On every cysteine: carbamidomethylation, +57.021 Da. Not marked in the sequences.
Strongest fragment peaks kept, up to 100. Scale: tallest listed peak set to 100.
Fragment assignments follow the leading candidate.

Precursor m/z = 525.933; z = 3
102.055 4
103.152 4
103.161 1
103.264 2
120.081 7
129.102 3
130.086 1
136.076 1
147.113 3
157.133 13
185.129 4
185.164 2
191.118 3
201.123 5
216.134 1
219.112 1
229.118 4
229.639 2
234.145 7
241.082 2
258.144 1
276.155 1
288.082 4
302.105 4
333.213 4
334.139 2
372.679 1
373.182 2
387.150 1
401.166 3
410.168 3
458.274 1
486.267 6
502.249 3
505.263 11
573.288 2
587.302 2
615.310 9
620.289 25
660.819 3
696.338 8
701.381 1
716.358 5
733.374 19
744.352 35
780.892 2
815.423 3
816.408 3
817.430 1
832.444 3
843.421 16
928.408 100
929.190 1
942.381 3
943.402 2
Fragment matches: 147.113: y1 +K, 234.145: y2 +S, 333.213: y3 +V, 505.263: y5 +GD, 620.289: y6 +D, 733.374: y7 +L, 832.444: y8 +V, 373.182: b3 +SRE, 486.267: b4 +I, 615.310: b5 +E, 744.352: b6 +E, 372.679: b6++, 843.421: b7 +V, 129.102: y1-H2O, 130.086: y1-NH3, 216.134: y2-H2O, 815.423: y8-NH3, 458.274: a4, 716.358: a6, 201.123: int EV-CO, 229.118: int EV, 288.082: int DGD, 387.150: int DGDV, 401.166: int LDGD, 102.055: immonium E
Suggested sequence: SREIEEVLDGDVSK [0.99]
Calculated mass: 1574.7788 Da; Share of listed intensity explained: 49%; Order not shown by the fragments: S1-E3, G10-D11
Looks chimeric with: AIAFDEIDKAPEEK (3+, m/z 525.93): 185.129: b2, 276.155: y2, 502.249: y4, 573.288: y5, 701.381: y6, 816.408: y7

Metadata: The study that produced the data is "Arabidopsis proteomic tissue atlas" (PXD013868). Organism of origin: Arabidopsis thaliana. Sample conditions: strain: Columbia-0; genotype: wild type. The proteins underwent trypsin digestion. Spectra were acquired by HCD fragmentation; the instrument was Q Exactive HF.